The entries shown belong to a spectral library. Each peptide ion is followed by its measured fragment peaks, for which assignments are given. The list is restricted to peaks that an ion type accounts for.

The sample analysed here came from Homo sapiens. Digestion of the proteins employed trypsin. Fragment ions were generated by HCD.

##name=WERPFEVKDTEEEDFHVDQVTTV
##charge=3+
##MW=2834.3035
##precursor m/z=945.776
#|m/z|height|Ion
1|110.071|371|Imm-H
2|118.086|145|y1
3|175.108|181|internal-TT-CO
4|185.092|164|internal-TT-H2O
5|201.124|175|y2-H2O
6|203.103|531|internal-TT
7|219.134|1000|y2
8|244.093|127|internal-DQ
9|302.170|149|y3-H2O
10|320.181|161|y3
11|343.160|113|internal-VDQ
12|472.232|229|b3
13|499.231|91|internal-DFHV
14|585.791|87|b9-NH3^2+
15|594.298|289|b9^2+
16|644.814|155|b10^2+
17|716.344|84|b5
18|845.388|515|b6
19|895.899|264|b14^2+
20|969.424|183|b15^2+
21|1037.962|386|b16^2+
22|1072.552|122|b8
23|1087.497|316|b17^2+
24|1145.018|509|b18^2+
25|1187.575|158|b9
26|1200.524|98|b19-NH3^2+
27|1209.042|462|b19^2+
28|1250.082|108|b20-NH3^2+
29|1258.575|404|b20^2+
30|1300.093|199|b21-H2O^2+
31|1309.114|90|b21^2+
Probability: 99%